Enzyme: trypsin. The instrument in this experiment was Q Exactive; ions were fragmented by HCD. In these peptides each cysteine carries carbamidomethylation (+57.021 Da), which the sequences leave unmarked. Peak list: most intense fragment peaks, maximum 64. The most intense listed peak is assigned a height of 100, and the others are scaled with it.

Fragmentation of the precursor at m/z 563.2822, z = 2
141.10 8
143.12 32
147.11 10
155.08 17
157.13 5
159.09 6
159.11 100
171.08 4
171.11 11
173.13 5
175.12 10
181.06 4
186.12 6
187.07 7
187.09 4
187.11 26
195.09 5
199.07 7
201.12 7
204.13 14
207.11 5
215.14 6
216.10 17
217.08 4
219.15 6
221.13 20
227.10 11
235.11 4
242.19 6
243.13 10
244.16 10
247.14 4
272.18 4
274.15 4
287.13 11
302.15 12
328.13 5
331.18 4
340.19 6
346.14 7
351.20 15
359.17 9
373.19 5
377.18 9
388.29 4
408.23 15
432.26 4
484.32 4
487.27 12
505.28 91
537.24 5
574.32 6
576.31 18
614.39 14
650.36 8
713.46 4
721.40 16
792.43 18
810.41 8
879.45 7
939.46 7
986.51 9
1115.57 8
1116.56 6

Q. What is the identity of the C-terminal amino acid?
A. Residue: lysine (K).

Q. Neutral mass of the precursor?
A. 1124.550 Da [(m/z − 1.00728) × 2].

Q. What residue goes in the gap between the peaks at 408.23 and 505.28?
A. Subtraction gives 97.05, which matches the residue mass of proline (P) (97.05).

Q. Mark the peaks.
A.
* 147.11 = y1
* 155.08 = internal PG
* 159.11 = a2
* 186.12 = y2-H2O
* 187.11 = b2
* 199.07 = internal ES-H2O
* 204.13 = y2
* 207.11 = internal SF-CO
* 217.08 = internal ES
* 235.11 = internal SF
* 302.15 = internal PGF
* 351.20 = y3
* 359.17 = internal PGFG
* 373.19 = internal FAPG
* 408.23 = y4
* 505.28 = y5
* 576.31 = y6
* 810.41 = y8
* 939.46 = y9

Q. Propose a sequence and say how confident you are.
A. {"SVESFAPGFGK": "99%"}
Probably co-isolated: GISQAIEGHAAAFGTVR (3+), giving b2 171.11, y1 175.12, y4 432.26, y6 650.36, y7 721.40, y8 792.43, y10 986.51